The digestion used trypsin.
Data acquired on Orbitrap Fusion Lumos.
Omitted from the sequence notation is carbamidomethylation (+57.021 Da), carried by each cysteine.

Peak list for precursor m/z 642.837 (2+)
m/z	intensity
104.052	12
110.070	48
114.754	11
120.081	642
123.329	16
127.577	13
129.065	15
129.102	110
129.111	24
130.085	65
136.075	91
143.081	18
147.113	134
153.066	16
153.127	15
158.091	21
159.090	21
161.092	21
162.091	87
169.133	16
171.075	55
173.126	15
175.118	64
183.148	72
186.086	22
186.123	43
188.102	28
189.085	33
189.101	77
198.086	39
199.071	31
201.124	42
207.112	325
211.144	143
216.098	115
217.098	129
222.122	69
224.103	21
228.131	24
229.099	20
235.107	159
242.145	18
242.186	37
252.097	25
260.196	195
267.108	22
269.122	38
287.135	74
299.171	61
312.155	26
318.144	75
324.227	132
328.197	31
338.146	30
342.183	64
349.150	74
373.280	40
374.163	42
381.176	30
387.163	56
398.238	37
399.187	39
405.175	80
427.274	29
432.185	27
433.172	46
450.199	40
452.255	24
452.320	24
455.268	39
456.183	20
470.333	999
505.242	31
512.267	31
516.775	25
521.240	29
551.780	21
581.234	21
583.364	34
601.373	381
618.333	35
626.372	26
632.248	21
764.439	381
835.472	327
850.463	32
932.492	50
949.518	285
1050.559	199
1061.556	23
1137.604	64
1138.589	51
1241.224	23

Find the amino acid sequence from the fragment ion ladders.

The precursor m/z of 642.837 at charge 2+ translates to a neutral mass of 1283.659 Da.

The y-ion series, read from the C-terminus, with a start of 19.018 (water plus a proton):
y1 147.113: +128.095 = K
y2 260.196: +113.083 = L/I
y3 373.280: +113.084 = L/I
y4 470.333: +97.053 = P
y5 601.373: +131.040 = M
y6 764.439: +163.066 = Y
y7 835.472: +71.033 = A
y8 949.518: +114.046 = N
y9 1050.559: +101.041 = T
y10 1137.604: +87.045 = S
From: last y ion; to: whole peptide (MH+); difference: 147.06 = F

b series | from N-terminus | start H+ (1.007):
b2 235.107: +234.100 = tentatively A + Y, or F + S, or H + P, order unknown
b4 450.199: +215.092 = tentatively N + T, or Q + S, order unknown
b5 521.240: +71.041 = A

The peptide matched here is FSTNAYMPLLK; its mass is calculated as 1283.658 Da. These steps cannot tell L from I.

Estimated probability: 0.99
Fragment ions: y1 147.113 | y2 260.196 | y3 373.280 | y4 470.333 | y5 601.373 | y6 764.439 | y7 835.472 | y8 949.518 | y9 1050.559 | y10 1137.604 | b2 235.107 | b4 450.199 | b5 521.240 | y1-18 129.102 | y1-17 130.085 | y2-18 242.186 | y4-18 452.320 | y8-17 932.492 | y9-18^2 516.775 | b2-18 217.098 | b3-18 318.144 | b4-18 432.185 | b4-17 433.172 | a2 207.112 | NA-28 internal 158.091 | ST-28 internal 161.092 | ST-18 internal 171.075 | PL-28 internal 183.148 | NA internal 186.086 | TN-28 internal 188.102 | ST internal 189.085 | TN-18 internal 198.086 | PL internal 211.144 | TN internal 216.098 | MP internal 229.099 | TNA-18 internal 269.122 | TNA internal 287.135 | PLL internal 324.227 | MPL internal 342.183 | NAY internal 349.150 | MPLL internal 455.268 | imm(M) 104.052 | imm(F) 120.081 | imm(Y) 136.075